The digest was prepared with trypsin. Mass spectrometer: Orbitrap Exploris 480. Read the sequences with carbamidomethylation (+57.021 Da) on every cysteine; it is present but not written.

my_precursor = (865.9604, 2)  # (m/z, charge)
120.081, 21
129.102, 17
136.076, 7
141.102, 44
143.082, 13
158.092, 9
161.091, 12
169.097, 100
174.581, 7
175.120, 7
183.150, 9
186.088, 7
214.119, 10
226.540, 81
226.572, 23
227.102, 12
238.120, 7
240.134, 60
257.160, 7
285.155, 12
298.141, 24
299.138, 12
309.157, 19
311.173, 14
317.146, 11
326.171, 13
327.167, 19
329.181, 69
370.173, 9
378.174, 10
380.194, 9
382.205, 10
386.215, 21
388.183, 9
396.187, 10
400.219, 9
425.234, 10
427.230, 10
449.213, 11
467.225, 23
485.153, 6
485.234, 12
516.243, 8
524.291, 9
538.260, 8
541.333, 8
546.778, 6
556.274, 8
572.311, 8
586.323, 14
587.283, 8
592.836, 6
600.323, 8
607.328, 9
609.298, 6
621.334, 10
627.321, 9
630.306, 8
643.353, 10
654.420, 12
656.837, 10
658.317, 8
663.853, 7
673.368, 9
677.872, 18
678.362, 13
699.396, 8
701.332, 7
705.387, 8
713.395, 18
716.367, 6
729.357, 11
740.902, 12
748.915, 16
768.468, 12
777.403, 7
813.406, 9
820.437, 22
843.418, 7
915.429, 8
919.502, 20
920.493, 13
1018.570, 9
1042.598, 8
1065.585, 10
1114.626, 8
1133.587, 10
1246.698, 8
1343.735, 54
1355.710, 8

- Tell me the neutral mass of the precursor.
  1729.906 Da, the result of (m/z minus 1.00728) times 2.

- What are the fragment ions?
  120.081 is F immonium, 158.092 is y1-NH3, 175.120 is y1, 299.138 is b3-H2O, 317.146 is b3, 326.171 is PID internal, 370.173 is b4-H2O, 386.215 is y4, 388.183 is b4, 467.225 is b5-H2O, 485.234 is b5, 586.323 is y6, 663.853 is y13-NH3++, 673.368 is y7, 820.437 is y8, 919.502 is y9, 1018.570 is y10, 1133.587 is y11, 1246.698 is y12, 1343.735 is y13

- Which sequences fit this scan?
  TTNAPIDVVFSSLPGGR (99%)